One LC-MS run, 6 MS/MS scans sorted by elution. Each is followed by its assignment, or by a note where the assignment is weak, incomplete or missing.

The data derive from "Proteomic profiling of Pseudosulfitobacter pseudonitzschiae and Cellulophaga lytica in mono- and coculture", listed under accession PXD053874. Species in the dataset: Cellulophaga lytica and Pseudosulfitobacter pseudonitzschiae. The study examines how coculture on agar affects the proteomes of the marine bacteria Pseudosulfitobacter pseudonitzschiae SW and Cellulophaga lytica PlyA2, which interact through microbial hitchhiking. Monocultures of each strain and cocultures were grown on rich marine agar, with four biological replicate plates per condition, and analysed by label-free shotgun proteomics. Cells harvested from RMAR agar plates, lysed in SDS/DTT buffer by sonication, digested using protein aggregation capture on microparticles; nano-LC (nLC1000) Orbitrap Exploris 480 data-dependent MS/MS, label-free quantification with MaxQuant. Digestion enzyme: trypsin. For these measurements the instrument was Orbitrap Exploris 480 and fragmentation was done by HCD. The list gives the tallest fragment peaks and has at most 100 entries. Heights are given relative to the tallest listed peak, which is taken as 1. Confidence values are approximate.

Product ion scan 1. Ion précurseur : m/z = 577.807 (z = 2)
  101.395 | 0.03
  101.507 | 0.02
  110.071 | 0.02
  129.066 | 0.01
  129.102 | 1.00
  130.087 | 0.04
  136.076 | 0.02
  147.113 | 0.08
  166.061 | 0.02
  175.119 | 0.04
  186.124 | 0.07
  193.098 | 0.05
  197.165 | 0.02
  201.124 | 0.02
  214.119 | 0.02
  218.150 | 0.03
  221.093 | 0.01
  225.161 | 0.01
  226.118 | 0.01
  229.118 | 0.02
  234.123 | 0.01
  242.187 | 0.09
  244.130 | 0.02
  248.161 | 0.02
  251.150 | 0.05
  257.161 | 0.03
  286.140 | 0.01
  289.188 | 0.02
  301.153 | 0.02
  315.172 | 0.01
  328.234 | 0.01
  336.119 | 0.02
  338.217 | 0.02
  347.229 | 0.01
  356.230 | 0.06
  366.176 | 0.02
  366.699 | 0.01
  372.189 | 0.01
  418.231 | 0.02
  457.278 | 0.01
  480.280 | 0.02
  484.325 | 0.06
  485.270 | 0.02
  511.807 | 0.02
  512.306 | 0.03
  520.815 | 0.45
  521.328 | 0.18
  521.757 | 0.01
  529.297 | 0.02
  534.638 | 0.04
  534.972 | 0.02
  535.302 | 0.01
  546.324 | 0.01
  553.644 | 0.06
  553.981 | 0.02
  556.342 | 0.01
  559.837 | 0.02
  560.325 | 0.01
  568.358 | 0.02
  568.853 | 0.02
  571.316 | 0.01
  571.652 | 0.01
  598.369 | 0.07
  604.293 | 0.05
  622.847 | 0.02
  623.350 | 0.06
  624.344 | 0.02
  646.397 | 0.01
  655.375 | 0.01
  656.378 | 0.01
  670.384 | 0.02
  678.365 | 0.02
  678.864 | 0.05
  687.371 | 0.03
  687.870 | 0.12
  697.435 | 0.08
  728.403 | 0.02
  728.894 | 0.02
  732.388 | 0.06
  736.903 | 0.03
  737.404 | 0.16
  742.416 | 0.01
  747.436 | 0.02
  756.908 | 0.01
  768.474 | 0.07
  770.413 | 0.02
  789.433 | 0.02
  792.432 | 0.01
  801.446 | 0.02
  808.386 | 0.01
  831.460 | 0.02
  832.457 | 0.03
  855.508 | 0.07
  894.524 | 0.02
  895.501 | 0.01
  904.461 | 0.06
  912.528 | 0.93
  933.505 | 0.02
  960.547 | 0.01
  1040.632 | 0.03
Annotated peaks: 129.102 y1-H2O, 147.113 y1, 904.461 y8, 251.150 b2, 130.087 y1-NH3, 248.161 y2, 110.071 immonium H, 366.176 b3, 789.433 y7, 808.386 b7, 347.229 y3
ID: LHDVEVDVTK
Estimated confidence: fairly confident
Precursor neutral mass: 1153.599 Da
Likely interfering peptide: IKGSAVNPVLR (2+), giving 175.119 y1, 242.187 b2, 457.278 b5, 484.325 y4, 556.342 b6, 598.369 y5, 670.384 b7, 697.435 y6, 768.474 y7, 855.508 y8, 912.528 y9

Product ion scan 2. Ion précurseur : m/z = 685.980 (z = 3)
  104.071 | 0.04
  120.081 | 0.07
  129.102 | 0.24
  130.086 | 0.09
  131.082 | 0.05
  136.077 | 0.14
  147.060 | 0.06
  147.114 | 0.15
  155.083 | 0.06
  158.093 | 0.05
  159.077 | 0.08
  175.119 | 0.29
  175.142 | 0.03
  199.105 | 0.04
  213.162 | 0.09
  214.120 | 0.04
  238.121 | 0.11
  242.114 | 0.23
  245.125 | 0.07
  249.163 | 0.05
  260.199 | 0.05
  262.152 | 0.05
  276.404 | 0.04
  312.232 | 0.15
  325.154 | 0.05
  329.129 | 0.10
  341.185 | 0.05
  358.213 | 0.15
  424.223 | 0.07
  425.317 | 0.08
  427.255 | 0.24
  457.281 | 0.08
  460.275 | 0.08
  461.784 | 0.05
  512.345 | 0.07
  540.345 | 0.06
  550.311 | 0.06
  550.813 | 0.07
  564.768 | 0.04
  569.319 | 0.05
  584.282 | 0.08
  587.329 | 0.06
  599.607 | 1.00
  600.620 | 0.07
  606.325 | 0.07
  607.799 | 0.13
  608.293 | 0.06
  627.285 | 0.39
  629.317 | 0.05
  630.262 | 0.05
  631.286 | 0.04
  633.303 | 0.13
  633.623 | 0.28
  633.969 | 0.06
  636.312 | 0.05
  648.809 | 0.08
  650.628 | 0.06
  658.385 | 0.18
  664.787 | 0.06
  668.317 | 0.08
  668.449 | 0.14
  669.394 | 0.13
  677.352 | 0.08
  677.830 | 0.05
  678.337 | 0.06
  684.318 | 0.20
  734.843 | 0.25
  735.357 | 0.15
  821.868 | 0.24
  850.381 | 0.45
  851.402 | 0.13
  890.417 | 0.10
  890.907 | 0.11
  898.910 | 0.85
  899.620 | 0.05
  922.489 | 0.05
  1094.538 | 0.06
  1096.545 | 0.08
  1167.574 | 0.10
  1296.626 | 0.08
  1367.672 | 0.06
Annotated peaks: 599.607 y15^3, 898.910 y15^2, 850.381 y14^2, 734.843 y12^2, 129.102 y1-H2O, 821.868 y13^2, 242.114 b3-H2O, 684.318 y11^2, 147.114 y1, 136.077 immonium Y, 1167.574 y9, 329.129 int PGC[+71.0371], 130.086 y1-NH3, 584.282 y9^2, 648.809 y10^2, 159.077 b2, 424.223 y3, 922.489 y7, 131.082 a2
ID: ASTPGC[+71.0371]TAEAC[+71.0371]NLRDNYK
Estimated confidence: fairly confident
Precursor neutral mass: 2054.918 Da

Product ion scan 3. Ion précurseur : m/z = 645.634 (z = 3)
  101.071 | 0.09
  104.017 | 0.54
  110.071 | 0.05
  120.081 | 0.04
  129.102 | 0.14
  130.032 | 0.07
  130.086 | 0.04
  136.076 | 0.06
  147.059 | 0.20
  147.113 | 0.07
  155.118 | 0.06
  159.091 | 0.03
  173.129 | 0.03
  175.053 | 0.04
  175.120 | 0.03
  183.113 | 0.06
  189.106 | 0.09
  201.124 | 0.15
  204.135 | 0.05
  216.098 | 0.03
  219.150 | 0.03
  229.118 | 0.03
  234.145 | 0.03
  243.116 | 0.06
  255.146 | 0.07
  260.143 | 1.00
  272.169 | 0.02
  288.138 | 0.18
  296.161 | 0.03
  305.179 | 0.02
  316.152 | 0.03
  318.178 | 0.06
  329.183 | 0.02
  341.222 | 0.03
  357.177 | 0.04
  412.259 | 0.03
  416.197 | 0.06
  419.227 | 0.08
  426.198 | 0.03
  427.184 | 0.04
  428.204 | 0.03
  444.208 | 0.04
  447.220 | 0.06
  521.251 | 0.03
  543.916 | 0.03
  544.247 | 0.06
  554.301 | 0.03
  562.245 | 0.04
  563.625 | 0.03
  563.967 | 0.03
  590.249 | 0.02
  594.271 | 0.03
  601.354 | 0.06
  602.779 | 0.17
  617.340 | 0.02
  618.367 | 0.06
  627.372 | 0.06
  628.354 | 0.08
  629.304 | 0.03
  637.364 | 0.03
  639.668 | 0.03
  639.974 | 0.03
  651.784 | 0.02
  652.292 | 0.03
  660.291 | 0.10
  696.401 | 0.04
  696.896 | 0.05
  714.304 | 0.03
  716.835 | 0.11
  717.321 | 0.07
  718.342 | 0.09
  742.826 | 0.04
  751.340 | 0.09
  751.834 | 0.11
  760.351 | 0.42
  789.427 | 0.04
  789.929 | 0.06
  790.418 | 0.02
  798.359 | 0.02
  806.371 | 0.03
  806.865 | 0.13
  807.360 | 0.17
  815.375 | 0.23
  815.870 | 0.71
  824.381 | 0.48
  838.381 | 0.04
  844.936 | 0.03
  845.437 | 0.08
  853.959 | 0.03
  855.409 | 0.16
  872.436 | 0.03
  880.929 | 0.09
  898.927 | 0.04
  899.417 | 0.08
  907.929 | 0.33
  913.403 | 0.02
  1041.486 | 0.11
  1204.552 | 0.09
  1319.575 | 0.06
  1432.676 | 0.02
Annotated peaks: 260.143 a2, 815.870 y13-NH3^2, 824.381 y13^2, 760.351 y12^2, 815.375 y13-H2O^2, 147.059 a1, 288.138 b2, 602.779 y9^2, 855.409 y7, 201.124 int SL, 129.102 y1-H2O, 716.835 y11^2, 751.834 y12-NH3^2, 1041.486 y8, 660.291 y10^2, 751.340 y12-H2O^2, 101.071 immonium Q, 718.342 y6, 880.929 y14^2, 1204.552 y9, 147.113 y1, 1319.575 y10, 183.113 int SL-H2O, 318.178 y3, 416.197 b3, 447.220 y4, 136.076 immonium Y, 110.071 immonium H, 204.135 y2, 130.086 y1-NH3, 444.208 int QSLD, 562.245 y5, 838.381 y7-NH3, 229.118 int LD, 521.251 y8^2, 594.271 y9-NH3^2, 173.129 int SL-CO, 216.098 int QS, 316.152 int SLD, 159.091 immonium W, 428.204 y7^2, 651.784 y10-NH3^2, 329.183 int IQS
ID: C[+71.0371]IQSLDYWHRDENGK
Estimated confidence: fairly confident
Precursor neutral mass: 1933.880 Da

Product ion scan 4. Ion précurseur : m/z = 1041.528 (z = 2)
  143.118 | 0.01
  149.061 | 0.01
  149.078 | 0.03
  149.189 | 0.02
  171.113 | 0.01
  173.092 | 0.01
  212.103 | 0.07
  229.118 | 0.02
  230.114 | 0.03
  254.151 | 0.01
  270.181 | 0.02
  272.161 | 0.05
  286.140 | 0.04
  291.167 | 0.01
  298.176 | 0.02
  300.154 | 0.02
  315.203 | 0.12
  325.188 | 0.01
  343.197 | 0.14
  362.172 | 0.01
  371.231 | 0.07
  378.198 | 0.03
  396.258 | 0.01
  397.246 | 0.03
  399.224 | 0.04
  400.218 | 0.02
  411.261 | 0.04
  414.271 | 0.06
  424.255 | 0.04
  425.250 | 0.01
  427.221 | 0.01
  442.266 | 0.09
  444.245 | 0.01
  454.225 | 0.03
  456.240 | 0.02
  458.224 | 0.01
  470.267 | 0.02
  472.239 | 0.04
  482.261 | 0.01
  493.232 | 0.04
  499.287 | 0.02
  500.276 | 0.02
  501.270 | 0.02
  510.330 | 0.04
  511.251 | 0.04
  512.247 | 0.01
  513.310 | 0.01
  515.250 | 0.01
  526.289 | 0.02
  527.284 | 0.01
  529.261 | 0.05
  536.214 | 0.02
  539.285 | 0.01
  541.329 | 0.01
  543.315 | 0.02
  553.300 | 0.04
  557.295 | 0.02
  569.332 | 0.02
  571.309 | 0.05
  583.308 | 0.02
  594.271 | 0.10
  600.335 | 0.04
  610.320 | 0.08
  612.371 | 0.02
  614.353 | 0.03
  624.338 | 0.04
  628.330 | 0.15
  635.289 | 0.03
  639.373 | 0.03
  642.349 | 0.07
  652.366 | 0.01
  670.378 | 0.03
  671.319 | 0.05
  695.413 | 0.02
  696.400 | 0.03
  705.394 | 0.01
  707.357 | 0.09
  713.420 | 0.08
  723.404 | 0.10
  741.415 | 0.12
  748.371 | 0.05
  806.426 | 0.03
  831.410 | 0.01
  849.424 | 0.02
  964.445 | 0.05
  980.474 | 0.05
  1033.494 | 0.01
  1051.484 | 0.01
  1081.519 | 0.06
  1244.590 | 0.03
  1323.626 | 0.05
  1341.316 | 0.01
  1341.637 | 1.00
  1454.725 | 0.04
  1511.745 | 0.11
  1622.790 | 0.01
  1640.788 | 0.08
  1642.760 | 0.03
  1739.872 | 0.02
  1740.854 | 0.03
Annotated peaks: 1341.637 y12, 628.330 b7, 343.197 b4, 315.203 a4, 741.415 b8, 1511.745 y14, 594.271 y6, 723.404 b8-H2O, 442.266 b5, 707.357 y7, 610.320 b7-H2O, 713.420 a8, 1640.788 y15, 212.103 b3-H2O, 371.231 int TGLV, 1081.519 y10, 414.271 a5, 748.371 int PYTC[+71.0371]VI, 980.474 y9, 272.161 int TGL, 1323.626 y12-H2O, 671.319 y12^2, 571.309 b6, 553.300 b6-H2O, 600.335 a7, 286.140 int VEG, 424.255 b5-H2O, 1454.725 y13, 399.224 int GLVE, 635.289 int PYTC[+71.0371]V, 806.426 y8, 378.198 y4, 1244.590 y11, 230.114 b3, 229.118 int VE, 270.181 int GLV, 543.315 a6, 300.154 int EGI, 536.214 int PYTC[+71.0371], 362.172 int PYT, 171.113 int GL, 173.092 b2, 143.118 int GL-CO, 291.167 y3, 325.188 b4-H2O, 254.151 int TGL-H2O
ID: ATGLVEGIPYTC[+71.0371]VITDSSGK
Estimated confidence: fairly confident
Precursor neutral mass: 2081.041 Da

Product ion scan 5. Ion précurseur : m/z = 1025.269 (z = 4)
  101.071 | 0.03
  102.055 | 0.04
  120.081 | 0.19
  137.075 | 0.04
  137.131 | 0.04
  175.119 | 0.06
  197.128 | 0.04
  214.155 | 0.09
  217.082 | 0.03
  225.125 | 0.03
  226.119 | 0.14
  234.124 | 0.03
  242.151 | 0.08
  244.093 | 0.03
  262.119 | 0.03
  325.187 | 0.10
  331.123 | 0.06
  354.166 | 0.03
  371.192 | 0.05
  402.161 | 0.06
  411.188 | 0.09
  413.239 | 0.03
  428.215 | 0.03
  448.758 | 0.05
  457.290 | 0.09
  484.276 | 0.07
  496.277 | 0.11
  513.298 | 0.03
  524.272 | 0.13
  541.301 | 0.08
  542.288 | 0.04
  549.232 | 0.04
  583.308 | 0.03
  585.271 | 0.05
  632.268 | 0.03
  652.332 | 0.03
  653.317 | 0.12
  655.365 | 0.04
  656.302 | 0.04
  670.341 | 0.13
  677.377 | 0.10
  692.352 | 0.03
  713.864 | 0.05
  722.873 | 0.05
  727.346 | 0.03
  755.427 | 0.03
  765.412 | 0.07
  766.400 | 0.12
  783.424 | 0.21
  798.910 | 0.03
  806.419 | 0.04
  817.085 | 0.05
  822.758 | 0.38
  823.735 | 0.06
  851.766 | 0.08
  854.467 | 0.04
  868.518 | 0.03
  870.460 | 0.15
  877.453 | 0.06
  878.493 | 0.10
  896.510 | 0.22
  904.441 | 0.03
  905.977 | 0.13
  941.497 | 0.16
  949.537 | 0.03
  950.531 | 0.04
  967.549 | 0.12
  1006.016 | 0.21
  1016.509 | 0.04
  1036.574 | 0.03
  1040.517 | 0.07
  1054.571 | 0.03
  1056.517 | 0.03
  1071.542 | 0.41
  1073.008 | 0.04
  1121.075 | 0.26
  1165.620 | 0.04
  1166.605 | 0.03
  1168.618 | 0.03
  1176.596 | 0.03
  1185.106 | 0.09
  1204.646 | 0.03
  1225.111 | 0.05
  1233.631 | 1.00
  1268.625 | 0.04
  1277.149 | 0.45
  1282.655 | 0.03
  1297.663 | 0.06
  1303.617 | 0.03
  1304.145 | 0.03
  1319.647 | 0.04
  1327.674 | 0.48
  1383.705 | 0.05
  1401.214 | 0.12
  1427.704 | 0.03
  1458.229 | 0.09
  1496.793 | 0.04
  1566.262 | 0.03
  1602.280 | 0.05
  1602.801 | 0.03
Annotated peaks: 1233.631 y23^2, 1327.674 y25^2, 1277.149 y24^2, 1071.542 y20^2, 822.758 y23^3, 1121.075 y21^2, 896.510 b8, 783.424 b7, 1006.016 y19^2, 120.081 immonium F, 941.497 y18^2, 870.460 y16^2, 226.119 int PQ, 905.977 y17^2, 524.272 b5-NH3, 670.341 b6, 766.400 b7-NH3, 1401.214 y26^2, 653.317 b6-NH3, 967.549 b9, 325.187 int PQV, 677.377 y6, 878.493 b8-H2O, 411.188 b4-NH3, 1185.106 y22^2, 214.155 a2, 457.290 y4, 1458.229 y27^2, 851.766 y24^3, 541.301 b5, 242.151 b2, 1040.517 y9, 765.412 b7-H2O, 331.123 int SEN, 402.161 int ASEN, 877.453 y8, 175.119 y1, 1297.663 b12, 1225.111 y23-NH3^2, 371.192 b3, 585.271 int PQVME, 1383.705 y12, 1165.620 b11-H2O, 1496.793 y13, 102.055 immonium E, 950.531 b9-NH3, 1268.625 y24-NH3^2, 806.419 y7, 1036.574 b10-H2O, 1282.655 y11, 1166.605 b11-NH3, 755.427 a7, 1566.262 y29^2, 652.332 b6-H2O, 692.352 y12^2, 428.215 b4, 1602.801 b30-NH3^2, 1168.618 y10, 234.124 int NF-CO, 1427.704 b13-NH3, 225.125 b2-NH3, 262.119 int NF, 868.518 a8, 1054.571 b10, 413.239 int LEGI, 949.537 b9-H2O, 1176.596 y22-NH3^2, 244.093 int EN, 217.082 int SE, 354.166 b3-NH3, 101.071 a1
ID: QLEGIELIASENFTSPQVMEAAGSVLTNKYAEGYPGKR
Estimated confidence: confident
Precursor neutral mass: 4097.047 Da

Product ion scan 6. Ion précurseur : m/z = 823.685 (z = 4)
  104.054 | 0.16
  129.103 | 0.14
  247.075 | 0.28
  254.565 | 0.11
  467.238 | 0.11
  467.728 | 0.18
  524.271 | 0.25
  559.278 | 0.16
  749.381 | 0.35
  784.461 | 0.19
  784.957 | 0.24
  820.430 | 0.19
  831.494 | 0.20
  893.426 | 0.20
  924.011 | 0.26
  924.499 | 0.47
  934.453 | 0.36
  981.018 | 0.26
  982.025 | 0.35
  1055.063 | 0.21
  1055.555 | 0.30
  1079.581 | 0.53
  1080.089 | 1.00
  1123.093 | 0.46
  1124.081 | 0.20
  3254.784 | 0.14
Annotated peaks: 1080.089 y18^2 iso1, 1079.581 y18^2, 1123.093 y19^2, 934.453 b9, 524.271 b10^2, 831.494 y7, 467.728 b9^2, 559.278 b11-NH3^2, 129.103 y1-H2O
ID: NNHQGVVANISPITFHNFEELVESVIQKK
Estimated confidence: tentative
Precursor neutral mass: 3290.711 Da